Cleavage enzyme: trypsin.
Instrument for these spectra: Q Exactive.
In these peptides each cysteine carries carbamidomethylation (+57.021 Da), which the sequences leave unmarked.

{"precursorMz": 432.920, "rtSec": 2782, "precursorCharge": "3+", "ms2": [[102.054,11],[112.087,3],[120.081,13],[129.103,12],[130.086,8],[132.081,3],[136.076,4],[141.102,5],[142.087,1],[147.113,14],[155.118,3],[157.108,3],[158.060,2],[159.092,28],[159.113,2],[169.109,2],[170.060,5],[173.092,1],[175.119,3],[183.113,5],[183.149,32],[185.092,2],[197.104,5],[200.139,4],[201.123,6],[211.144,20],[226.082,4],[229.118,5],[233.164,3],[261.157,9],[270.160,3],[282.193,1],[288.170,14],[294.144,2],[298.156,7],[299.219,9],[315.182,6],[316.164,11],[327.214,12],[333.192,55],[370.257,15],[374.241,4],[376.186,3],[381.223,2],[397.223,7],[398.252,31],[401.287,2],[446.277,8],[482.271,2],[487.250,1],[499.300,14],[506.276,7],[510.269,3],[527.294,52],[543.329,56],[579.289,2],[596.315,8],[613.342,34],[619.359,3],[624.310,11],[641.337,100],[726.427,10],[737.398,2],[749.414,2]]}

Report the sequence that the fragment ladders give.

The precursor's neutral mass is 1295.738 Da, given m/z 432.920 and charge 3+.

y ions read from the C-terminal end; the starting point is water plus a proton (19.018):
y1 147.113: +128.095 = K
y2 333.192: +186.079 = W
y3 446.277: +113.085 = L/I
y4 543.329: +97.052 = P
From the last y ion to the whole peptide (MH+): 753.42 = an unassigned stretch

b ions read from the N-terminal end; the starting point is a proton (1.007):
b ion 327.214: +326.207 = an unassigned stretch
b ion 398.252: +71.038 = A
b ion 527.294: +129.042 = E
b ion 641.337: +114.043 = N

Across the two ladders, b 641.337 to the complement of y 543.329: 113.09 = L/I

What the steps support is [gap 326.207]AENLPLWK; they leave the rest open. L stands for leucine or isoleucine, which have the same mass.

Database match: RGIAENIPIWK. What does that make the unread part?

RGI weighs 326.207, for the gap of 326.207.
The peptide's calculated mass is 1295.735 Da.

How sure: very high, 99%
Fragment ions:
102.05  E immonium
112.09  R-NH3 immonium
129.10  y1-H2O
130.09  y1-NH3
147.11  y1
159.09  W immonium
183.15  int IP-CO
197.10  b2-NH3
211.14  int IP
299.22  a3
315.18  y2-H2O
316.16  y2-NH3
327.21  b3
333.19  y2
370.26  a4
381.22  b4-NH3
397.22  int PIW
398.25  b4
446.28  y3
499.30  a5
510.27  b5-NH3
527.29  b5
543.33  y4
613.34  a6
624.31  b6-NH3
641.34  b6
737.40  b7-NH3